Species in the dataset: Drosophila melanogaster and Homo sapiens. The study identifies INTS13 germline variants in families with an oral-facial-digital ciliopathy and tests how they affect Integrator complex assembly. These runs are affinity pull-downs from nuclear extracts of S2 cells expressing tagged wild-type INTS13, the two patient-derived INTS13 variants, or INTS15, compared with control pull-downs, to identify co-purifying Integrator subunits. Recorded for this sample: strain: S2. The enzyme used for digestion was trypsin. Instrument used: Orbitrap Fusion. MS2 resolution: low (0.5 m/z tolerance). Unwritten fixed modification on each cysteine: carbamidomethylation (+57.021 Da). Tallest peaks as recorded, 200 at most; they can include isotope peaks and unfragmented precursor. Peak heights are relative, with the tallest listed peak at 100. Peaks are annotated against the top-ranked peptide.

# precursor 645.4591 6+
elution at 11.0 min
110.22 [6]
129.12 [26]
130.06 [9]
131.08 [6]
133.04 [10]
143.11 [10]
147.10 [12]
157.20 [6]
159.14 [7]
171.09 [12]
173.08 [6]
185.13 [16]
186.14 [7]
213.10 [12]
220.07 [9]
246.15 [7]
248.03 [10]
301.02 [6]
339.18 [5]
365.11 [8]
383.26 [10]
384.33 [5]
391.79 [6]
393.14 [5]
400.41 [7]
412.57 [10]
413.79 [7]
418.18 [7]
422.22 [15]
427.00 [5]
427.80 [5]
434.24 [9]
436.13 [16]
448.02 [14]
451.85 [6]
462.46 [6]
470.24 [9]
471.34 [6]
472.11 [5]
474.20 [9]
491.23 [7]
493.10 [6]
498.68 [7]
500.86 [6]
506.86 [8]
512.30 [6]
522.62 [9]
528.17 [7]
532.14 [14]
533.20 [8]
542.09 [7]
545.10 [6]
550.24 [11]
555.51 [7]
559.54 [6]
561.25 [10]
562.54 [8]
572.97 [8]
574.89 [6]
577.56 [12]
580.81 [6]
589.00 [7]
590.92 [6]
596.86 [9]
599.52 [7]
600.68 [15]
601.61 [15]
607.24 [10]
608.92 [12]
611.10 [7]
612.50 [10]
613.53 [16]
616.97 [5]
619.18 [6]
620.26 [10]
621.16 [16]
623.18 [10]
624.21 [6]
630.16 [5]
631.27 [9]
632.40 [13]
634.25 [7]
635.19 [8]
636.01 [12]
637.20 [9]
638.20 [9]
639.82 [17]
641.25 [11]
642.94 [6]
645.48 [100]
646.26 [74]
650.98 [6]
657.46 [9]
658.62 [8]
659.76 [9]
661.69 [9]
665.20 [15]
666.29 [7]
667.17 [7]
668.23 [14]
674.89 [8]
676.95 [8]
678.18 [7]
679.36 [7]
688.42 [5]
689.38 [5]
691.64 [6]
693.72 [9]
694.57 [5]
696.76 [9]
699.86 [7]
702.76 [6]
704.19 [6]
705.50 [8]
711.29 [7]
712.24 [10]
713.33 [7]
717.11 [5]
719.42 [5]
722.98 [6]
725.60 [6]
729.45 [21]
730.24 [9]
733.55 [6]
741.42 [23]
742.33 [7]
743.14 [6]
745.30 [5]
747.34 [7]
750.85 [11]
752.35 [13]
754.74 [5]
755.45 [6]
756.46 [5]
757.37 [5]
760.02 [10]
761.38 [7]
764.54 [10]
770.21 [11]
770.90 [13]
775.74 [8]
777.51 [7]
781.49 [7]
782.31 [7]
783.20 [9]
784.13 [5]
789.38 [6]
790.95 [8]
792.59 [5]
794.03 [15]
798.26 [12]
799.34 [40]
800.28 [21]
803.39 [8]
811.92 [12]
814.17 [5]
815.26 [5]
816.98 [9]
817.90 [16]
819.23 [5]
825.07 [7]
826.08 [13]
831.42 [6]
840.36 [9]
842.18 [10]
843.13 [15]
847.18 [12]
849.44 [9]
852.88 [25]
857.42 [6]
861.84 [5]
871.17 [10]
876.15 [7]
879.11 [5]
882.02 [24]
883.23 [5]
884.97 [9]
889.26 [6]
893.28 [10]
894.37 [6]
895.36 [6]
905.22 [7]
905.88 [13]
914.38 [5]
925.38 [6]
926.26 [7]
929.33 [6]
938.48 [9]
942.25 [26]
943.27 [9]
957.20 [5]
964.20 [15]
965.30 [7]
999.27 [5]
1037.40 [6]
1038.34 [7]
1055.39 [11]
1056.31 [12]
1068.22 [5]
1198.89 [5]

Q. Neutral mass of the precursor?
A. Result 3866.711 Da; calc: (m/z − 1.00728) × 6.

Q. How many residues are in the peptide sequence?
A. Peptide length = 36 residues.

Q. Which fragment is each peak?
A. y1 (147.10) | y2 (246.15) | y3 (383.26) | b8^2 (436.13) | y4 (470.24) | b11^2 (577.56) | b12^2 (613.53) | b21^3 (729.45) | y20^3 (741.42) | y22^3 (799.34) | y23^3 (852.88) | b8 (871.17) | y8 (893.28) | y8 isotope (894.37) | b9 (942.25) | b9 isotope (943.27) | y9 (964.20) | y9 isotope (965.30) | b10 (1055.39)

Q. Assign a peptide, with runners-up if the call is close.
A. ESFHANNAALVASCSSSSNNHSHEEHVATNHASHVK, probability 0.99

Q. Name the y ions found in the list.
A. y1, y2, y3, y4, y8, y9, y20, y22 and y23.

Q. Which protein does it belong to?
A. non-specific serine/threonine protein kinase (GckIII, Q8IGS1, Drosophila melanogaster), residues 504 to 539.